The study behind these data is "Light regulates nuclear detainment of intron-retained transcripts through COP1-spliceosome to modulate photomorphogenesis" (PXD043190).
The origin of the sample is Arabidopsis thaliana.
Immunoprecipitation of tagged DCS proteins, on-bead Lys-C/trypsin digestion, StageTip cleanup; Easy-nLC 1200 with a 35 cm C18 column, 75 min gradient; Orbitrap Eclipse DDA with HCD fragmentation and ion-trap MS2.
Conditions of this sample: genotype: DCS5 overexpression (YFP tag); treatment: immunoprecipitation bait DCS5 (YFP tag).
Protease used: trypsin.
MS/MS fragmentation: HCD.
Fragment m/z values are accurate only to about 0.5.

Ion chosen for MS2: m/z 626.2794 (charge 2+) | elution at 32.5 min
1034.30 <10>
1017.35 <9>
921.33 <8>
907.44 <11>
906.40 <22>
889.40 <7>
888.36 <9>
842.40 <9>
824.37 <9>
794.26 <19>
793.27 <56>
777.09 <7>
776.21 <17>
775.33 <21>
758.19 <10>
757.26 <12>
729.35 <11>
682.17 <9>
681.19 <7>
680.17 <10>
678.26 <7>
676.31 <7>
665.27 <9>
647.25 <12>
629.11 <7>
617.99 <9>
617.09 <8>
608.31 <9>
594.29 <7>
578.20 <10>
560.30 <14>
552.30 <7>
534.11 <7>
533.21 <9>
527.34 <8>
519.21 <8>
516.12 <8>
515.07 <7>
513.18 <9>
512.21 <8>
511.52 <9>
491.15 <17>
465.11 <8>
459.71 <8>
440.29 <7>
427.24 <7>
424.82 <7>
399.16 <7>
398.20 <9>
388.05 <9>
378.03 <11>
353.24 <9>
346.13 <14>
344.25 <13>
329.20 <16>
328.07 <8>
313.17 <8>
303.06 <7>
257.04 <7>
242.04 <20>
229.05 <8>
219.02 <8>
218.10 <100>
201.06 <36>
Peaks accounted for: 218.10 -> y_2; 346.13 -> y_3; 229.05 -> b_2; 344.25 -> b_3; 491.15 -> b_4; 578.20 -> b_5; 665.27 -> b_6; 793.27 -> b_7; 906.40 -> b_8; 1034.30 -> b_9; 328.07 -> y_3-H2O; 647.25 -> b_6-H2O; 775.33 -> b_7-H2O; 888.36 -> b_8-H2O; 1017.35 -> b_9-NH3; 201.06 -> a_2; 794.26 -> b_7 isotope; 907.44 -> b_8 isotope
ID: IDDM[+15.9949]SSQLQAQ - 99%
Modifications: oxidation on M4; Elemental formula: C49H82N14O22S; Calculated mass: 1250.5449 Da; Precursor error: -0.5 ppm; Bond coverage: 8 of 10; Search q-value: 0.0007; Observed mass: 1250.544 Da; Order taken from the database: I1-D2, A10-Q11